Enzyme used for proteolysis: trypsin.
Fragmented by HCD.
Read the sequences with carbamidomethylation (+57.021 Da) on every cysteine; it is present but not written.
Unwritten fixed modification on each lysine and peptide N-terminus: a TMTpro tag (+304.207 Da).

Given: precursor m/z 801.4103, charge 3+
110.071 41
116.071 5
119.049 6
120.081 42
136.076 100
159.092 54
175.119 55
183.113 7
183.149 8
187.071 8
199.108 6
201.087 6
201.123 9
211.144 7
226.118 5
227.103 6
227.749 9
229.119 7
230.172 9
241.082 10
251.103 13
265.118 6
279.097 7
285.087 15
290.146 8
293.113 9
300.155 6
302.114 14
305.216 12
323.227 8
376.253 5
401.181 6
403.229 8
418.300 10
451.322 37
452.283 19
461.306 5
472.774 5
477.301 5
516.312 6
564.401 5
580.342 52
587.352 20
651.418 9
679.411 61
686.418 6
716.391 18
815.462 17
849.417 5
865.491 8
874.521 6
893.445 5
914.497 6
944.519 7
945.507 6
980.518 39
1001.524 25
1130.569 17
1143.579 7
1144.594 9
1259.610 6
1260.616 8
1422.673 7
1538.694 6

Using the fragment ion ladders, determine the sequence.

The neutral mass calculated from the precursor m/z 801.4103 and charge 3+ is 2401.209 Da.

y ladder (C-terminus first), start = water + proton (19.018):
y1 175.119: +156.101 = R
y2 290.146: +115.027 = D
y3 403.229: +113.083 = L/I
y4 516.312: +113.083 = L/I
y5 587.352: +71.040 = A
y6 716.391: +129.039 = E
y7 815.462: +99.071 = V
y ion 1001.524: +186.062 = possibly W, or A + D, or E + G (order not shown)
y ion 1130.569: +129.045 = E
y ion 1259.610: +129.041 = E
y ion 1422.673: +163.063 = Y
Subtracting the last y ion from MH+: 979.54 = residues left unassigned

b ions read from the N-terminal end; the starting point is a proton (1.007):
b1 452.283: +451.276 = F with the terminal +304.21
b2 580.342: +128.059 = Q
b3 679.411: +99.069 = V
b4 865.491: +186.080 = W
b5 980.518: +115.027 = D
b6 1143.579: +163.061 = Y

These steps get as far as FQVWDYEE<gap 186.062>VEALLDR, leaving the gaps open. L stands for leucine or isoleucine, which have the same mass.

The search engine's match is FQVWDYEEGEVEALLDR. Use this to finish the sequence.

186.062 = GE (calculated 186.064)
Calculated mass 2401.176 Da; observed 2401.209 Da.

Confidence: strong
Marked peaks: 120.081 is immonium F | 136.076 is immonium Y | 159.092 is immonium W | 175.119 is y1+ | 187.071 is internal EG | 201.087 is internal EA | 201.123 is internal EV-CO | 229.119 is internal EV | 251.103 is internal DY-CO | 265.118 is internal YE-CO | 279.097 is internal DY | 290.146 is y2+ | 293.113 is internal YE | 300.155 is internal VEA | 302.114 is internal WD | 305.216 is cleaved tag | 401.181 is internal VWD | 403.229 is y3+ | 452.283 is b1+ | 516.312 is y4+ | 580.342 is b2+ | 587.352 is y5+ | 651.418 is a3+ | 679.411 is b3+ | 716.391 is y6+ | 815.462 is y7+ | 865.491 is b4+ | 980.518 is b5+ | 1001.524 is y9+ | 1130.569 is y10+ | 1143.579 is b6+ | 1259.610 is y11+ | 1260.616 is y11+ 13C | 1422.673 is y12+